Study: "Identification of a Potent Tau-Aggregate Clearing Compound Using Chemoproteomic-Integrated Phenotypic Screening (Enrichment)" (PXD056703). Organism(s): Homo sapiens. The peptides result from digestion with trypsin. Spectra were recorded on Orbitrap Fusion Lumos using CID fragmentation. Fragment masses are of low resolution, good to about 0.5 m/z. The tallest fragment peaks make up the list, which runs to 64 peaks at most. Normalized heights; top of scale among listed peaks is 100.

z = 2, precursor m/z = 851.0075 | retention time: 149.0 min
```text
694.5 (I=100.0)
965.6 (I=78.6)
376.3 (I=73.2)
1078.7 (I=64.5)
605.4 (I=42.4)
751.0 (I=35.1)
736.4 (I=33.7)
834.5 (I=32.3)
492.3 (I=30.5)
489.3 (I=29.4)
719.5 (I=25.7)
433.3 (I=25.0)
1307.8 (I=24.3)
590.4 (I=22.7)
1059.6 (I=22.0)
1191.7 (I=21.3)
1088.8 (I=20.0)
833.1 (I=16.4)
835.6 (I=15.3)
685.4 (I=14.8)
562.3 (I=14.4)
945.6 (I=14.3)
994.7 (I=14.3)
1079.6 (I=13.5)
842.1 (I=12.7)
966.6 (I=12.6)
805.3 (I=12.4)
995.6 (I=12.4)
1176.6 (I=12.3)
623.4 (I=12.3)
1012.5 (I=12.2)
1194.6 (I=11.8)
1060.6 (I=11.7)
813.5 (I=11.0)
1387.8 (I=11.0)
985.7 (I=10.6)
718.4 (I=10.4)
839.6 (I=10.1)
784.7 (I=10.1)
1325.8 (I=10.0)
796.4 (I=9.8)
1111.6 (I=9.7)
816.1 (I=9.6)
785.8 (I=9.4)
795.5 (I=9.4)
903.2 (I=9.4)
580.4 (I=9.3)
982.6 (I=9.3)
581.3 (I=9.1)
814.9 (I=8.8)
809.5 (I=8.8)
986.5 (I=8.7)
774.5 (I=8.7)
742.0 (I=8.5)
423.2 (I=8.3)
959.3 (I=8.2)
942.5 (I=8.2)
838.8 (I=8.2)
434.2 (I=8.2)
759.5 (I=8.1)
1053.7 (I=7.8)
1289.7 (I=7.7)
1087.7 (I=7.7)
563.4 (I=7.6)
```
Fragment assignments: 376.3 [y1] | 489.3 [y2] | 492.3 [b5-H2O] | 590.4 [y3] | 605.4 [b6-H2O] | 623.4 [b6] | 694.5 [y10 2+] | 719.5 [y4] | 736.4 [b7] | 751.0 [y11 2+] | 834.5 [y5] | 835.6 [y5 M+1] | 839.6 [a8] | 842.1 [precursor-H2O 2+] | 965.6 [y6] | 966.6 [y6 M+1] | 982.6 [b9] | 1078.7 [y7] | 1079.6 [y7 M+1] | 1111.6 [b10] | 1191.7 [y8] | 1194.6 [b11-H2O] | 1307.8 [b12-H2O] | 1325.8 [b12] | 1387.8 [y10]
Potential peptides:
#1 ISLPVILMDETLK[+229.1629] - confident, 99%
Molecular formula: C75[13C]4H138N15[15N]O22S
Theoretical neutral mass: 1699.9997 Da
Share of listed intensity explained: 63%
Backbone bonds with an ion: 10 of 12
Precursor neutral mass: 1700.000 Da
Order not shown by the fragments: I1-S2, P4-V5